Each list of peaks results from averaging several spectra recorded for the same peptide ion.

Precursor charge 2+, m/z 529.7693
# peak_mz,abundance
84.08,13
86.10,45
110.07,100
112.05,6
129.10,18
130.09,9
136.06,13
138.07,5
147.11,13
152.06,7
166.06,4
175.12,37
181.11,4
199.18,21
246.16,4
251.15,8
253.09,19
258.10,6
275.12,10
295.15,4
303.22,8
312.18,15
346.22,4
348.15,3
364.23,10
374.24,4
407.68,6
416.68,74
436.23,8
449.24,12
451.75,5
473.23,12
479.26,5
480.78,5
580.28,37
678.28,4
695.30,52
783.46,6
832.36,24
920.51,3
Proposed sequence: LLHDMHHR
Match confidence: very strong
Runners-up: none found
PTMs: none
Formula: C45H71N17O11S
Bond coverage: 7 of 7
From protein: Starvation-sensing protein RspA (rspA, P38104)
Protein positions: 209-216
Assignments:
immonium H 110.07
y6^2 416.68
y5 695.30
immonium L/I 86.10
y4 580.28
y1 175.12
y6 832.36
a2 199.18
int HD 253.09
y2 312.18
y3 449.24
y7^2 473.23
b3 364.23
int HH 275.12
int LH 251.15
y6-18^2 407.68
b4 479.26
y5-17 678.28
b3-18 346.22
y2-17 295.15
y5^2 348.15

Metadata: Species: Escherichia coli. Dissociation method: HCD.